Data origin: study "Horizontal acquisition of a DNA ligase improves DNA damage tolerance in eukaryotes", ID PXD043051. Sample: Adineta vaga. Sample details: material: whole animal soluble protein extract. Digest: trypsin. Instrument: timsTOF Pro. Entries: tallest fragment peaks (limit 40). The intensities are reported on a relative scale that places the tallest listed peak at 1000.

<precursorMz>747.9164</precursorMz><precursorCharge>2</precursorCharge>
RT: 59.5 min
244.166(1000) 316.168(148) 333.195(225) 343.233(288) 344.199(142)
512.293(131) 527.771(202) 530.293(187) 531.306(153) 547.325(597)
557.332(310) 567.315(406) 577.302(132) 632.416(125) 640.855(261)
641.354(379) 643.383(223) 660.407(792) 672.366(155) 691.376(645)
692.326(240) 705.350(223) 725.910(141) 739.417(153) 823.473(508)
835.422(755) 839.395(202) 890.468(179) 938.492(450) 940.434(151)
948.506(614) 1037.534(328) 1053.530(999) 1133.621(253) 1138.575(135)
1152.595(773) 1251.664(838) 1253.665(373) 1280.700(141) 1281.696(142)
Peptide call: ITFK(cam)LYDDVVPK, 90%
Mods: carbamidomethylation on K4 | Calculated monoisotopic mass: 1493.8130 Da | Error: +3.5 ppm | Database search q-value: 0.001 | Measured neutral mass: 1493.818 Da | Stretches of unproven order: P11-K12
Marked peaks: y2 = 244.166, internal FK(cam) = 333.195, y3 = 343.233, b3-H2O = 344.199, b4-NH3 = 530.293, b4 = 547.325, y5 = 557.332, y9 2+ = 567.315, internal K(cam)LYD = 577.302, a5 = 632.416, y10 2+ = 640.855, y10 2+ isotope = 641.354, b5-NH3 = 643.383, b5 = 660.407, y6 = 672.366, y11 2+ = 691.376, b6 = 823.473, y7 = 835.422, b7 = 938.492, y8 = 948.506, b8 = 1053.530, y9 = 1133.621, b9 = 1152.595, b10 = 1251.664, y10 = 1280.700, y10 isotope = 1281.696